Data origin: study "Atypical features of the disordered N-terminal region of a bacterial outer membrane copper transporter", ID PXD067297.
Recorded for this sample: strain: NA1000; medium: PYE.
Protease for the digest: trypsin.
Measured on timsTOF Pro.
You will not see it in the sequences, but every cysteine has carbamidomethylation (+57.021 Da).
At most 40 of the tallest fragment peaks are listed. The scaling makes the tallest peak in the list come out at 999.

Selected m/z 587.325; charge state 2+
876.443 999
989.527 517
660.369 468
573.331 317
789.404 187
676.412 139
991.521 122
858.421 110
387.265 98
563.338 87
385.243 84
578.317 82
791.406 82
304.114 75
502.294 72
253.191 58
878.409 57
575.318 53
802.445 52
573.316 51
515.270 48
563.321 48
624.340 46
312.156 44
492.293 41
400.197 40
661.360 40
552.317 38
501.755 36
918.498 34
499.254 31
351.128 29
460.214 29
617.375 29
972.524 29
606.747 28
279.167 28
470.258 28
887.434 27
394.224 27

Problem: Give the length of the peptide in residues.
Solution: 11 residues in total.

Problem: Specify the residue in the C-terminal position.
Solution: Arginine [R].

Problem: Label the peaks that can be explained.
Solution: y3 +LVR at 387.27, y4 +D at 502.29, y5 +A at 573.33, y6 +S at 660.37, y7 +E at 789.40, y8 +S at 876.44, y9 +L at 989.53, b4 at 385.24, y8-H2O at 858.42, p-H2O 2+ at 578.32, int SES at 304.11

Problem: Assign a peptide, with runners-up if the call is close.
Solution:
* ALLSESADLVR	very strong, 99%